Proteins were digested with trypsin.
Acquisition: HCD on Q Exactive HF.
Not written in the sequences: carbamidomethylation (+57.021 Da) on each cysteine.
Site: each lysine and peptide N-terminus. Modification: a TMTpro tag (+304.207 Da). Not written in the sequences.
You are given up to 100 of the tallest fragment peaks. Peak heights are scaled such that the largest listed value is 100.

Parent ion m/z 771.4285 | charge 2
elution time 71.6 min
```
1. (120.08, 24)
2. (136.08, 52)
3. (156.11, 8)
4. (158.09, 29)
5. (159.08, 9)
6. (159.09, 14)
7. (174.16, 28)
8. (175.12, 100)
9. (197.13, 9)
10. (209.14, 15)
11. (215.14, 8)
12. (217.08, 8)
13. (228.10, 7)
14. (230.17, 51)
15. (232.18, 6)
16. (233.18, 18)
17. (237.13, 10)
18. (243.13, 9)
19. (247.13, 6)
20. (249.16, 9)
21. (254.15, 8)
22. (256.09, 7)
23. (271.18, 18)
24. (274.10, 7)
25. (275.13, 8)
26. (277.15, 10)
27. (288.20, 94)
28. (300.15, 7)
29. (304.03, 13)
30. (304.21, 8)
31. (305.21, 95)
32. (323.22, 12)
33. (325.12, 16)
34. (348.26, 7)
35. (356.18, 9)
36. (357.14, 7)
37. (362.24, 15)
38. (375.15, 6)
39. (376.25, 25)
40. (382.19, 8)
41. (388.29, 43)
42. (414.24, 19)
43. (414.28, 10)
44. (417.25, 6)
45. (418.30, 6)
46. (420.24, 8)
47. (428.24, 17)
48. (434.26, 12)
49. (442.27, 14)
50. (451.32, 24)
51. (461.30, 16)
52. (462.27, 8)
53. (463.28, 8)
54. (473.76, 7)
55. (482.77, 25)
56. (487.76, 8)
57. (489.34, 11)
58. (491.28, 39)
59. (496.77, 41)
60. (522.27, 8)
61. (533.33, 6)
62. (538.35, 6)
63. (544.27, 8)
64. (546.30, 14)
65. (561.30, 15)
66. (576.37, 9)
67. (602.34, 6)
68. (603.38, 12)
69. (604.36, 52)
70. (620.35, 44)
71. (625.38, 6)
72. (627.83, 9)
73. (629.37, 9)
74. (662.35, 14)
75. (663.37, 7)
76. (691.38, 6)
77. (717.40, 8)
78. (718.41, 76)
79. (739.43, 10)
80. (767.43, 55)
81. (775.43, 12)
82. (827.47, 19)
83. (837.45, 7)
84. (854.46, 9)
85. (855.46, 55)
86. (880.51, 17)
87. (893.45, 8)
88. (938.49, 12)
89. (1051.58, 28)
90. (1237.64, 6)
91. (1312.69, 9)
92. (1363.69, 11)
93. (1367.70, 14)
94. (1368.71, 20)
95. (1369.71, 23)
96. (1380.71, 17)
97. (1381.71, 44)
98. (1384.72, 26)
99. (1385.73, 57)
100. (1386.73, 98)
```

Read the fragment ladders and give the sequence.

A precursor at m/z 771.4285 with charge 2+ means a neutral mass of 1540.842 Da.

Series: y; read from: C-terminus; start: water plus a proton (19.018):
y1 175.12: +156.10 = R
y2 288.20: +113.08 = L/I
y3 417.25: +129.05 = E
y5 561.30: +144.05 = a gap that may be G + S (this step gives no order)
y6 662.35: +101.05 = T
y7 775.43: +113.08 = L/I
y8 938.49: +163.06 = Y
y9 1051.58: +113.09 = L/I
Intact peptide (MH+) less the final y ion: 490.27 = a gap that may be W, or A + D, or E + G, after taking off the terminal +304.21 (this step gives no order)

b-ion ladder, read starting at the N-terminus, from a single proton (1.007):
b1 362.24: +361.23 = G with the terminal +304.21
b2 491.28: +129.04 = E
b3 604.36: +113.08 = L/I
b4 767.43: +163.07 = Y
b5 880.51: +113.08 = L/I

Reading, N- to C-terminus: GELYLT[144.05]ELR (unresolved stretches are given as masses). Leu and Ile weigh the same, so both are written L.

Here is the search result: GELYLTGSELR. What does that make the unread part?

144.05 = GS (calculated 144.053)
Peptide mass: 1540.842 Da (calculated).

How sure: 99%
What each peak is: 175.12 [y1 +R], 288.20 [y2 +L], 417.25 [y3 +E], 561.30 [y5 +GS], 662.35 [y6 +T], 775.43 [y7 +L], 938.49 [y8 +Y], 1051.58 [y9 +L], 362.24 [b1 +G], 491.28 [b2 +E], 604.36 [b3 +L], 767.43 [b4 +Y], 880.51 [b5 +L], 158.09 [y1-NH3], 271.18 [y2-NH3], 544.27 [y5-NH3], 463.28 [a2], 576.37 [a3], 739.43 [a4], 256.09 [internal GSE-H2O], 274.10 [internal GSE], 375.15 [internal TGSE], 136.08 [immonium Y], 305.21 [intact tag]